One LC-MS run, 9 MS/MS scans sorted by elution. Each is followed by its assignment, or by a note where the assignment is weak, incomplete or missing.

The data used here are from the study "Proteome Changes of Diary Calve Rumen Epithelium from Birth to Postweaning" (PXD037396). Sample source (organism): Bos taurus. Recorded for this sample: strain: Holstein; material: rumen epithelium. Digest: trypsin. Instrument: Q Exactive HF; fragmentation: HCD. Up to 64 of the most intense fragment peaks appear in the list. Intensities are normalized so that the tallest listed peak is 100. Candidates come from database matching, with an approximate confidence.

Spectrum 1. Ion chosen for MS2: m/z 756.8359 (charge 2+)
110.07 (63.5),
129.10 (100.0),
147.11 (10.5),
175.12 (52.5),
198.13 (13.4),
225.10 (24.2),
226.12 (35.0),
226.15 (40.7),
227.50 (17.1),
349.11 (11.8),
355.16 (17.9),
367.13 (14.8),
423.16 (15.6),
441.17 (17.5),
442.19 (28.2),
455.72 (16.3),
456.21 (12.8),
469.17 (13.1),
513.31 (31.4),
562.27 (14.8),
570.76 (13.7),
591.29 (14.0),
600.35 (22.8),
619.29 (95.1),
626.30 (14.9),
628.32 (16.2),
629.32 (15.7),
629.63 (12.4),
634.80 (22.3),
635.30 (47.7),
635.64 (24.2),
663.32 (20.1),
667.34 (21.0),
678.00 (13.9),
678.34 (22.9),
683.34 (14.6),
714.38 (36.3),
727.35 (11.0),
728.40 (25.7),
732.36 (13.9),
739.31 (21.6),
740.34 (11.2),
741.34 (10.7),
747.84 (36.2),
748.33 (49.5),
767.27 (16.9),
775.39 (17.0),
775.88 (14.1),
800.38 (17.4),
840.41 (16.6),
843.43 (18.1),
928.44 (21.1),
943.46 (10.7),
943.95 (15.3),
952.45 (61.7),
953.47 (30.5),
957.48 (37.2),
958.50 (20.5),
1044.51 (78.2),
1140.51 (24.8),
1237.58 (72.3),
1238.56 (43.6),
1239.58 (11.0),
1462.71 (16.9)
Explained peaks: 175.12 = y1 +R, 513.31 = y4 +PQI, 600.35 = y5 +S, 728.40 = y6 +Q, 843.43 = y7 +D, 957.48 = y8 +N, 1044.51 = y9 +S, 591.29 = y10²⁺ +H, 634.80 = y11²⁺ +S, 469.17 = b4, 767.27 = b7-H2O, 441.17 = a4, 747.84 = p-H2O²⁺, 748.33 = p-NH3²⁺, 110.07 = immonium H
Call: EDSHSNDQSPQIR - very high
Molecular formula: C59H93N21O26
Theoretical neutral mass: 1511.6601 Da
Explained intensity: 29%
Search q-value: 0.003

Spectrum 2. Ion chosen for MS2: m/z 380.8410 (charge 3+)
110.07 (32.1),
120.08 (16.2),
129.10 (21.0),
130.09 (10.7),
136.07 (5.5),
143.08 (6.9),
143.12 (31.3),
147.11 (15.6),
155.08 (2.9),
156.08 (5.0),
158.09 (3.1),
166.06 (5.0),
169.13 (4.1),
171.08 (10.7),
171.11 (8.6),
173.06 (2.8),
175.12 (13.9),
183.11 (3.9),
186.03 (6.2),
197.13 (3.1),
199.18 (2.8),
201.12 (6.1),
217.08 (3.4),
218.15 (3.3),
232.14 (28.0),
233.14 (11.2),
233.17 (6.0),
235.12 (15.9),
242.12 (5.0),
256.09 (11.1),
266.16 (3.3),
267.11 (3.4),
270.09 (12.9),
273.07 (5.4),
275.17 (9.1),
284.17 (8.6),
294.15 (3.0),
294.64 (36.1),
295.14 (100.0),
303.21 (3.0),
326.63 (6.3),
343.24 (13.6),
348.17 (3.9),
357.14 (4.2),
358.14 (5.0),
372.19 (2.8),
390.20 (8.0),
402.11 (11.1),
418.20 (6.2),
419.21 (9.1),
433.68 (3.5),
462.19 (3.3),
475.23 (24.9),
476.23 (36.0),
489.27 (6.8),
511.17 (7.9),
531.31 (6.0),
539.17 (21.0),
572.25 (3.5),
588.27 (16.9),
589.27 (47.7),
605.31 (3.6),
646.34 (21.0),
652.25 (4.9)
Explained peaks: 147.11 = y1 +K, 218.15 = y2 +A, 275.17 = y3 +G, 390.20 = y4 +D, 217.08 = b2 +ES, 433.68 = b7²⁺, 462.19 = b8²⁺ +G, 129.10 = y1-H2O, 130.09 = y1-NH3, 201.12 = y2-NH3, 372.19 = y4-H2O, 110.07 = immonium H
Call: ESM[Oxidation]HLHDGAK - high
Molecular formula: C46H73N15O17S
Theoretical neutral mass: 1139.5030 Da
Explained intensity: 16%
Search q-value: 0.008

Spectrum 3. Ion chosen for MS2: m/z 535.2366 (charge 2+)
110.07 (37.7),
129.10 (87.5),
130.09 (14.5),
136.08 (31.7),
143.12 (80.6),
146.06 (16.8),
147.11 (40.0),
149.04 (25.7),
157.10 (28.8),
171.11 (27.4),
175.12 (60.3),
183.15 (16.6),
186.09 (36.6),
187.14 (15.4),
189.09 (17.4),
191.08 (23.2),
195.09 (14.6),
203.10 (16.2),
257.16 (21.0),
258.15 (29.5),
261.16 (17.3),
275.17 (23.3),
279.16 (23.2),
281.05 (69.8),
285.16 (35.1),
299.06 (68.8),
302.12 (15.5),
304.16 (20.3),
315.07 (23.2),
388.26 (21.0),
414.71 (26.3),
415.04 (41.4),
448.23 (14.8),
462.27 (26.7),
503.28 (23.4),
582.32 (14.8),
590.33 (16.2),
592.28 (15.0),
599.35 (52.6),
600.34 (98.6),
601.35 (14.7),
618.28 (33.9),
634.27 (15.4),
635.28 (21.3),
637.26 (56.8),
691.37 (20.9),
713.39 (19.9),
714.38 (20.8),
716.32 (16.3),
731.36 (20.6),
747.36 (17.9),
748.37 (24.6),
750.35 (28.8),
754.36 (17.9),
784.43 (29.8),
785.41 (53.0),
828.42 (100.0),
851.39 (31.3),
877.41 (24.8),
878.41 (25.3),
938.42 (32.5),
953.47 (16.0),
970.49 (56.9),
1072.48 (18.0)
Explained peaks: 147.11 = y1 +K, 261.16 = y2 +N, 637.26 = y5 +SC[Carbamidomethyl]E, 750.35 = y6 +L, 851.39 = y7 +T, 938.42 = y8 +S, 129.10 = y1-H2O, 130.09 = y1-NH3, 302.12 = b3-H2O, 191.08 = a2
Call: MSTLSC[Carbamidomethyl]ENK - high
Molecular formula: C41H72N12O17S2
Theoretical neutral mass: 1068.4580 Da
Explained intensity: 17%
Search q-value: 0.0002
Probable co-eluting peptide: VGQANPNLQK (2+, m/z 534.79): 157.10 = b2, 275.17 = y2, 285.16 = b3, 388.26 = y3, 599.35 = y5, 713.39 = y6, 784.43 = y7

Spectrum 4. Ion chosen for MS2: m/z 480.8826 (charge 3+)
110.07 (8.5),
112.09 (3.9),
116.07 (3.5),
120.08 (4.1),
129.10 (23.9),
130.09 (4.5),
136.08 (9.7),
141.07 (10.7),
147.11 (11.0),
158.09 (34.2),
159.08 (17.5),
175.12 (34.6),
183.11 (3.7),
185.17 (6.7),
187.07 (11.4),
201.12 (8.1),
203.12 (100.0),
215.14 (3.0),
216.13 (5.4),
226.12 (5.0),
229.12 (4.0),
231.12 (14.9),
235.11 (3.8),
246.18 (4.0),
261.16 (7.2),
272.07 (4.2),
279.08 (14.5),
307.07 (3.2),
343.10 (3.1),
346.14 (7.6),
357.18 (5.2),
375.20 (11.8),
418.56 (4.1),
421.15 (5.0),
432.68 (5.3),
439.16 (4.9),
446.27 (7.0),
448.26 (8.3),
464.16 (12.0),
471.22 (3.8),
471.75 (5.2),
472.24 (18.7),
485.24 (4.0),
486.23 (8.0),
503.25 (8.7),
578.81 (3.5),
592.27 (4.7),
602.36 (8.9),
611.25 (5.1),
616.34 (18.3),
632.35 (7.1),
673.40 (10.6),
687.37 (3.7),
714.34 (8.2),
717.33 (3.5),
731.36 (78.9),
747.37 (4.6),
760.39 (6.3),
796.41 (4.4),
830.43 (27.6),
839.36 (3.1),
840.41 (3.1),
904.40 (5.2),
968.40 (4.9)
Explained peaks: 147.11 = y1 +K, 611.25 = y5, 839.36 = y7 +DI, 968.40 = y8 +E, 592.27 = y10²⁺ +SK, 187.07 = b2 +GE, 129.10 = y1-H2O, 130.09 = y1-NH3, 904.40 = y8-CH4SO, 159.08 = a2
Call: GEASKEDIDM[Oxidation]AMK - low; alternatively GEASKEDIDMAM[Oxidation]K - low

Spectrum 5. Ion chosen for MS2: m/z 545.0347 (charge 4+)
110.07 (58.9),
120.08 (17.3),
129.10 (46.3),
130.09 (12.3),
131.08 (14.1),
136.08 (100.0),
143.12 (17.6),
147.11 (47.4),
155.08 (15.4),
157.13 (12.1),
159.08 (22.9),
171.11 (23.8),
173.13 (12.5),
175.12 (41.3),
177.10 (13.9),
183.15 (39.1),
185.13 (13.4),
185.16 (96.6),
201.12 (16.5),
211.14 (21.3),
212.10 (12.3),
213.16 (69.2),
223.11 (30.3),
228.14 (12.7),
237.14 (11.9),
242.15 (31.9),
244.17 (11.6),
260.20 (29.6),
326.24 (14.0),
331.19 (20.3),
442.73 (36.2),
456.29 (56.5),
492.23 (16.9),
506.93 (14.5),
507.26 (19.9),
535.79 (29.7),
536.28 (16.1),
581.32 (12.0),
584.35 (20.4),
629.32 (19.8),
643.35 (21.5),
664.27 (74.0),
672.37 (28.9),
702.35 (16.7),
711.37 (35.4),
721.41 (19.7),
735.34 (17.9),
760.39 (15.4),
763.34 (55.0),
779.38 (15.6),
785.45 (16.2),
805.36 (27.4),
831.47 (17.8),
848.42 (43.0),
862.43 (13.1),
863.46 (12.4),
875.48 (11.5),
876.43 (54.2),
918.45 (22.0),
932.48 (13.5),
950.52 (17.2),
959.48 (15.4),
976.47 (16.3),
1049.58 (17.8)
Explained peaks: 175.12 = y1 +R, 456.29 = y4 +PLA, 584.35 = y5 +Q, 721.41 = y6 +H, 950.52 = y9 +SAA, 1049.58 = y10 +V, 643.35 = y12²⁺ +HV, 581.32 = y16³⁺, 159.08 = b2 +AS, 131.08 = a2, 110.07 = immonium H, 136.08 = immonium Y
Call: ASYNNTQIHVVSAAHQPLAR - high
Molecular formula: C94H149N31O29
Theoretical neutral mass: 2176.1137 Da
Explained intensity: 23%
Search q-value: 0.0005

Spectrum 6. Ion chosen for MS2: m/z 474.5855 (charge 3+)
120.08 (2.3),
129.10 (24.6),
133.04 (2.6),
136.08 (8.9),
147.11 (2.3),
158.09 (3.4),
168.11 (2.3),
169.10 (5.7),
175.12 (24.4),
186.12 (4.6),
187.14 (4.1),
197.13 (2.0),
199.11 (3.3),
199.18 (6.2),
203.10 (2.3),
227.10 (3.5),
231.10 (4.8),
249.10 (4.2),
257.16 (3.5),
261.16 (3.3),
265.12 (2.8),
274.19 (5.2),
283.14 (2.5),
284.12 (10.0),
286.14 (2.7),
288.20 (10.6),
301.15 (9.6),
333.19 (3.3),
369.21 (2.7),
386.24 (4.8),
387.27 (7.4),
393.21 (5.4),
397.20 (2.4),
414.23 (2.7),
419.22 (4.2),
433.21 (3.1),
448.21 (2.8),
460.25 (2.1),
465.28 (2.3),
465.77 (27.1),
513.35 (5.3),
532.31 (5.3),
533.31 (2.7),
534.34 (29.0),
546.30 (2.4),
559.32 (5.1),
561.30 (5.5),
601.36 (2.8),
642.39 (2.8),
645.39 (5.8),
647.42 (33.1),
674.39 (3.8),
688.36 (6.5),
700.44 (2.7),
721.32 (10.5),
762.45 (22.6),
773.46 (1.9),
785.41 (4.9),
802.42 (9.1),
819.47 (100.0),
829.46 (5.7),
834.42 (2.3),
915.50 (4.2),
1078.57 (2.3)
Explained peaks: 147.11 = y1 +K, 513.35 = y4 +PLR, 642.39 = y5 +E, 802.42 = y6 +C[Carbamidomethyl], 915.50 = y7 +L, 1078.57 = y8 +Y, 129.10 = y1-H2O, 197.13 = b2-H2O, 187.14 = a2, 133.04 = immonium C(cam), 136.08 = immonium Y
Call: ITEYLC[Carbamidomethyl]EPLRK - high
Molecular formula: C63H104N16O19S
Theoretical neutral mass: 1420.7384 Da
Explained intensity: 13%
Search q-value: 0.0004
Probable co-eluting peptide: KGDIFLVR (2+, m/z 474.29): 175.12 = y1, 186.12 = b2, 274.19 = y2, 301.15 = b3, 387.27 = y3, 414.23 = b4, 534.34 = y4, 561.30 = b5, 647.42 = y5, 762.45 = y6, 773.46 = b7, 819.47 = y7

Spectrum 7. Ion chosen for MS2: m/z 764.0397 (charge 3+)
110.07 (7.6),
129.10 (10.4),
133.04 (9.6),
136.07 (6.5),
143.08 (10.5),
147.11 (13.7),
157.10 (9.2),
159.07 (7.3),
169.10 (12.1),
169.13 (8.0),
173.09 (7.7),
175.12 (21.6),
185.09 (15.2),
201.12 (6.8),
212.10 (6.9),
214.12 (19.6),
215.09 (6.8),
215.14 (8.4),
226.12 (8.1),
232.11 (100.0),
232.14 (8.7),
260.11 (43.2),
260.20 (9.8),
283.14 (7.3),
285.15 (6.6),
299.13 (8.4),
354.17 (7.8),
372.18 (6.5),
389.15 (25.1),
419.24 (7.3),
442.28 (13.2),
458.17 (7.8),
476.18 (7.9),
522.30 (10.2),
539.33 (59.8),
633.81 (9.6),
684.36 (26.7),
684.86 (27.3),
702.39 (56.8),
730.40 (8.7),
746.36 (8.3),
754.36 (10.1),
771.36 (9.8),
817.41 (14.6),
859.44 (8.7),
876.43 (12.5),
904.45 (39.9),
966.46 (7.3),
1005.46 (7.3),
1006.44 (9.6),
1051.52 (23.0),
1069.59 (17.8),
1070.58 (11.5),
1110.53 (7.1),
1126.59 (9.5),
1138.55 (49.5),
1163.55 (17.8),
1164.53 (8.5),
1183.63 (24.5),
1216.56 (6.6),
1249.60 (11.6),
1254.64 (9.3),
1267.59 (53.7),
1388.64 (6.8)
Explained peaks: 147.11 = y1 +K, 260.20 = y2 +L, 876.43 = y8, 1005.46 = y9 +E, 1163.55 = y11 +GT, 143.08 = b2 +AA, 214.12 = b3 +A, 285.15 = b4 +A, 372.18 = b5 +S, 771.36 = b10, 129.10 = y1-H2O, 1216.56 = y12-H2O, 1388.64 = y14-H2O, 354.17 = b5-H2O
Call: AAAASAAEAGIATAGTEDSDDALLK - high
Molecular formula: C94H156N26O40
Theoretical neutral mass: 2289.0972 Da
Explained intensity: 14%
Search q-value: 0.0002

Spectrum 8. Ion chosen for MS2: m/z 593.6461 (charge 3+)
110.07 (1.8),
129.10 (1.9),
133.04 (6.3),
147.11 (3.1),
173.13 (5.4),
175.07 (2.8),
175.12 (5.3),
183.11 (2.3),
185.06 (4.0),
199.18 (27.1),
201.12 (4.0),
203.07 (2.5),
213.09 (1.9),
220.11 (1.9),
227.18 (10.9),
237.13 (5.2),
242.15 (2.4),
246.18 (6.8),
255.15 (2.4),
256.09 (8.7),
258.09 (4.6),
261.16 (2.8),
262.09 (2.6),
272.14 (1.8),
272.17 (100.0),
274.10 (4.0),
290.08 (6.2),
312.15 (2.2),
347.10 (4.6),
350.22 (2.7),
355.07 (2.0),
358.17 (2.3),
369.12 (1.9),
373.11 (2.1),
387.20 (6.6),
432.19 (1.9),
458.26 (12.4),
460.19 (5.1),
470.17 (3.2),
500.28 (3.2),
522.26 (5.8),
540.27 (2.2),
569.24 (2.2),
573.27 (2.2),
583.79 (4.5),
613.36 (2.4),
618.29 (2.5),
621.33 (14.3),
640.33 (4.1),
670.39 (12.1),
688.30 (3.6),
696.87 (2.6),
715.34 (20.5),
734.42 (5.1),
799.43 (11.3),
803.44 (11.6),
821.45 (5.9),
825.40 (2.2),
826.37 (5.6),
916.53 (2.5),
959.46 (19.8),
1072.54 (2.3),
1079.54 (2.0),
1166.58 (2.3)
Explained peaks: 147.11 = y1 +K, 261.16 = y2 +N, 1079.54 = y9, 540.27 = y9²⁺, 1166.58 = y10 +S, 583.79 = y10²⁺, 640.33 = y11²⁺ +L, 696.87 = y12²⁺ +L, 203.07 = b2 +DS, 274.10 = b3 +A, 500.28 = b5 +LL, 613.36 = b6 +L, 129.10 = y1-H2O, 185.06 = b2-H2O, 256.09 = b3-H2O, 175.07 = a2, 110.07 = immonium H, 133.04 = immonium C(cam)
Call: DSALLLSAC[Carbamidomethyl]SHLLHNK - high
Molecular formula: C76H127N23O24S
Theoretical neutral mass: 1777.9145 Da
Explained intensity: 14%
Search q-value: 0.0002
Probable co-eluting peptide: LLC[Carbamidomethyl]EGLLDPR (2+, m/z 593.32): 175.12 = y1, 227.18 = b2, 272.17 = y2, 387.20 = y3, 670.39 = y6, 799.43 = y7, 959.46 = y8, 1072.54 = y9

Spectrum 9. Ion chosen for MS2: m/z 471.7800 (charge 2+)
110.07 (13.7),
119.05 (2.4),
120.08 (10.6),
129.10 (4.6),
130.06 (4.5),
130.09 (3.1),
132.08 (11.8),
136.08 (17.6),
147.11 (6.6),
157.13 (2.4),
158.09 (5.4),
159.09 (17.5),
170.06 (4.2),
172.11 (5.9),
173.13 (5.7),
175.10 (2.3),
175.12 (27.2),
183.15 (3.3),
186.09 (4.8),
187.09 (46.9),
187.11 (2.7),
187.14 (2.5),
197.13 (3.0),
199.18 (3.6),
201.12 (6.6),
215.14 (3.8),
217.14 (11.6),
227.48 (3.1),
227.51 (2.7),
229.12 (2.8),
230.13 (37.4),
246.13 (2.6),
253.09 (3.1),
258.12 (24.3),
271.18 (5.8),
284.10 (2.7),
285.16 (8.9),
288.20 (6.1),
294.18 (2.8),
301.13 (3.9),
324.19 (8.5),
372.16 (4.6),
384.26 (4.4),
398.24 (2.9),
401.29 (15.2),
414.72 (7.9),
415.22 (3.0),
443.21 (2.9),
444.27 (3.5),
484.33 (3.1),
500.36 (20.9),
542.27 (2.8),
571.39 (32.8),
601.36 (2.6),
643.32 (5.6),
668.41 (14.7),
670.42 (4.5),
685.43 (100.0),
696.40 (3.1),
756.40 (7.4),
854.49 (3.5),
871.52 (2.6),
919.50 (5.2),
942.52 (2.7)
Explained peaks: 175.12 = y1 +R, 288.20 = y2 +L, 401.29 = y3 +L, 500.36 = y4 +V, 571.39 = y5 +A, 685.43 = y6 +N, 871.52 = y7 +W, 258.12 = b2 +AW, 372.16 = b3 +N, 443.21 = b4 +A, 542.27 = b5 +V, 158.09 = y1-NH3, 271.18 = y2-NH3, 384.26 = y3-NH3, 668.41 = y6-NH3, 854.49 = y7-NH3, 230.13 = a2, 186.09 = internal-NA, 285.16 = internal-NAV, 301.13 = internal-WN, 398.24 = internal-NAVL, 159.09 = immonium W
Call: AWNAVLLR - very high
Molecular formula: C44H71N13O10
Theoretical neutral mass: 941.5447 Da
Explained intensity: 58%
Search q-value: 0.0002